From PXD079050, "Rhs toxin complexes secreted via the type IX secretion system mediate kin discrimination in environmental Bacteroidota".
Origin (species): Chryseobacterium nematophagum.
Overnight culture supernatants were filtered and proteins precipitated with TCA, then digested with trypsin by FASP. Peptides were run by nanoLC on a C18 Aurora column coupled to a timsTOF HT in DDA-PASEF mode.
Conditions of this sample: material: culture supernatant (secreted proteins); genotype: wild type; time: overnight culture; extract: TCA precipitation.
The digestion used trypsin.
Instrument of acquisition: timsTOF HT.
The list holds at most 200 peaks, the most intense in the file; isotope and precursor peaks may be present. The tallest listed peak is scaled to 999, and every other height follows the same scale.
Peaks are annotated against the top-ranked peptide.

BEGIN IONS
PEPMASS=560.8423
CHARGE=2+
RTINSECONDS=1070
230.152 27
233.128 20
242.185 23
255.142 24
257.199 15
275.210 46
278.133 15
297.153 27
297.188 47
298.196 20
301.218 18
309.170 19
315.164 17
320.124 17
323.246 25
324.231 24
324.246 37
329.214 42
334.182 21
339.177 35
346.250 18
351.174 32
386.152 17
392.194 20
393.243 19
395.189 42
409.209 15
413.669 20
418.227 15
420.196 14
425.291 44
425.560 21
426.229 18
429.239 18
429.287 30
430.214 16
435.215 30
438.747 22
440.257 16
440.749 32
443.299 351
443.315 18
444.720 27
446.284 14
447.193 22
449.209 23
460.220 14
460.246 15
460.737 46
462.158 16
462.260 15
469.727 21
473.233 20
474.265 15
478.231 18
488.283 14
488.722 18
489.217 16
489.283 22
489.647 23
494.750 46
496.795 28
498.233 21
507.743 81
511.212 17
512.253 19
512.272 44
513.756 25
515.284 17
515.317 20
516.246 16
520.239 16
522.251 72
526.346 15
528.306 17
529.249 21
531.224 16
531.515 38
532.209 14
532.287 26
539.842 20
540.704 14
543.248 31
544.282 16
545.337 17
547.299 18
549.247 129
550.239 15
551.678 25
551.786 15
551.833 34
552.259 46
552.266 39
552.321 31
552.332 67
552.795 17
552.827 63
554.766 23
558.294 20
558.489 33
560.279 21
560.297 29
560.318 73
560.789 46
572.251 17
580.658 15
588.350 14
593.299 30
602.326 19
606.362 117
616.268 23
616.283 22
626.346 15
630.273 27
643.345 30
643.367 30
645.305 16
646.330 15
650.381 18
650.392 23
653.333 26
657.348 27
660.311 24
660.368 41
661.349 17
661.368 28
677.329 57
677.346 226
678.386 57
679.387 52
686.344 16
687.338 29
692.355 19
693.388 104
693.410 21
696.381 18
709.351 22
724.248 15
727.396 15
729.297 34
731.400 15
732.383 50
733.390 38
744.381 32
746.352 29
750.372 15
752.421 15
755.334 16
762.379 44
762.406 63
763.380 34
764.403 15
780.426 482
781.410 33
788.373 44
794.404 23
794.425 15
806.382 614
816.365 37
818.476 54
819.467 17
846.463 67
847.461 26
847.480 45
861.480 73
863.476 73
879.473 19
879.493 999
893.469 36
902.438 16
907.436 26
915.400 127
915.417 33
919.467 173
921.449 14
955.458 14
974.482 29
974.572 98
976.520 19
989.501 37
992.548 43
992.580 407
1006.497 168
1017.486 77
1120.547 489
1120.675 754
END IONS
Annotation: 275.21 [y2 +KK]; 346.25 [y3 +A]; 443.30 [y4 +P]; 606.36 [y5 +Y]; 693.39 [y6 +S]; 780.43 [y7 +S]; 879.49 [y8 +V]; 440.26 [y8 2+]; 992.58 [y9 +I]; 496.80 [y9 2+]; 242.19 [b2 +KI]; 515.32 [b5 +VSS]; 678.39 [b6 +Y]; 846.46 [b8 +PA]; 974.57 [b9 +K]; 257.20 [y2-H2O]; 329.21 [y3-NH3]; 425.29 [y4-H2O]; 762.41 [y7-H2O]; 861.48 [y8-H2O]; 488.28 [y9-NH3 2+]; 323.25 [b3-H2O]; 324.23 [b3-NH3]; 660.37 [b6-H2O]; 661.35 [b6-NH3]; 650.39 [a6]; 818.48 [a8]; 551.83 [p-H2O 2+]; 552.32 [p-NH3 2+]; 1120.68 [p]; 661.37 [b6-H2O iso1]; 847.46 [b8 iso1]
Ranking: {"KIVSSYPAKK": 0.99}
PTMs: none
Chemical formula: C52H89N13O14
Monoisotopic mass: 1119.6652 Da
Precursor mass error: +4.3 ppm
Measured neutral mass: 1119.670 Da